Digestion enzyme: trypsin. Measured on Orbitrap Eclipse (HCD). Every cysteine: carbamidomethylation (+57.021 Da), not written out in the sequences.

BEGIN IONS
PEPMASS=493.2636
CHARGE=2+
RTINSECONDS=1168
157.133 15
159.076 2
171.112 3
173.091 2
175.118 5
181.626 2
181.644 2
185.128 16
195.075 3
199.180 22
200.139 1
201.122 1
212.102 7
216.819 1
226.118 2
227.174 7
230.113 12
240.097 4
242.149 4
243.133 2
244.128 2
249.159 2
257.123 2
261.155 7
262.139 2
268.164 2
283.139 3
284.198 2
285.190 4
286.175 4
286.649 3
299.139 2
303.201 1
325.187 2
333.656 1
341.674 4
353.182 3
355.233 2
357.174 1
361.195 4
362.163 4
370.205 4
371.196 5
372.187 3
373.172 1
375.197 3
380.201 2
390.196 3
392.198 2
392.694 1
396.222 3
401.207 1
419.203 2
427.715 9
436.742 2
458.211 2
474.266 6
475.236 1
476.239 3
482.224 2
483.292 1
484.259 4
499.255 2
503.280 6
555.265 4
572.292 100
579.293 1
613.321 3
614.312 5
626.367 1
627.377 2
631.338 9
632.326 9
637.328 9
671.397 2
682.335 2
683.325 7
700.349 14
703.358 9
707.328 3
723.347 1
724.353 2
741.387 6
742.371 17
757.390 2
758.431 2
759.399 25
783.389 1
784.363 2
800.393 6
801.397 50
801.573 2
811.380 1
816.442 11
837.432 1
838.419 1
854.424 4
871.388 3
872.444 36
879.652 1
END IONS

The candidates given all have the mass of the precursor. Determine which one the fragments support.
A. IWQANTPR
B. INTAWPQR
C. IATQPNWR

Which one? C, IATQPNWR. Matched b and y ions by option: 3 for A, 2 for B and 9 for C.

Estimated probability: 99%
Annotated peaks: 157.133 a2, 173.091 internal AT, 175.118 y1, 185.128 b2, 212.102 internal PN, 226.118 internal QP, 230.113 internal TQ, 268.164 b3-H2O, 286.175 b3, 286.649 y4^2, 361.195 y2, 392.198 y6-H2O^2, 396.222 b4-H2O, 427.715 y7-H2O^2, 458.211 y3-NH3, 475.236 y3, 484.259 p-H2O^2, 555.265 y4-NH3, 572.292 y4, 683.325 y5-NH3, 700.349 y5, 783.389 y6-H2O, 784.363 y6-NH3, 801.397 y6, 854.424 y7-H2O